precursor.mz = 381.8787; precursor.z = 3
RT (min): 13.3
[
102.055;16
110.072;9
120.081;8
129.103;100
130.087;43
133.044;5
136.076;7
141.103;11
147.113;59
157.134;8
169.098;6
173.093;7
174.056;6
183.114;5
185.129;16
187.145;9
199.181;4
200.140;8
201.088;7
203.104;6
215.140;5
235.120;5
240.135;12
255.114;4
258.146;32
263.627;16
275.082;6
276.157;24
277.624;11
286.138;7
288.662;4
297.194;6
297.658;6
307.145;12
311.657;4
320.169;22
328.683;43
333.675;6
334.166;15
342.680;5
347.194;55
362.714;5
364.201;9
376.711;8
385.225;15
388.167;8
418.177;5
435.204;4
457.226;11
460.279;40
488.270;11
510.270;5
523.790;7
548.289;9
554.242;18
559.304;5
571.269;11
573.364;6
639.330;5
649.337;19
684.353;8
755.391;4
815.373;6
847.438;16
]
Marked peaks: 147.11: y1; 276.16: y2; 347.19: y3; 460.28: y4; 573.36: y5; 847.44: y7; 488.27: y8^2; 523.79: y9^2; 169.10: b2; 297.19: b3; 457.23: b4; 571.27: b5; 286.14: b5^2; 684.35: b6; 342.68: b6^2; 129.10: y1-18; 130.09: y1-17; 258.15: y2-18; 554.24: b5-17; 277.62: b5-17^2; 333.68: b6-18^2; 334.17: b6-17^2; 141.10: a2; 157.13: int LA-28; 173.09: int AE-28; 185.13: int LA; 200.14: int AK; 201.09: int AE; 275.08: int C[+57.0215]N; 388.17: int C[+57.0215]NL; 102.06: imm(E); 133.04: imm(C(cam))
Putative peptide: PAKC[+57.0215]NLLAEK
Estimated probability: 99%
Mods: carbamidomethylation on C4; Chemical formula: C49H86N14O15S; Intensity explained: 67%; Cleavages seen: 9 of 9; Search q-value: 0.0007; Observed mass: 1142.614 Da; Peptide ends: one end was not made by the enzyme

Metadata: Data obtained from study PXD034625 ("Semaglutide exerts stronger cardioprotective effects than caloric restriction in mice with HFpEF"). Species: Mus musculus. Recorded for this sample: material: blood plasma. Protein digestion was performed with trypsin. Frag. method: HCD.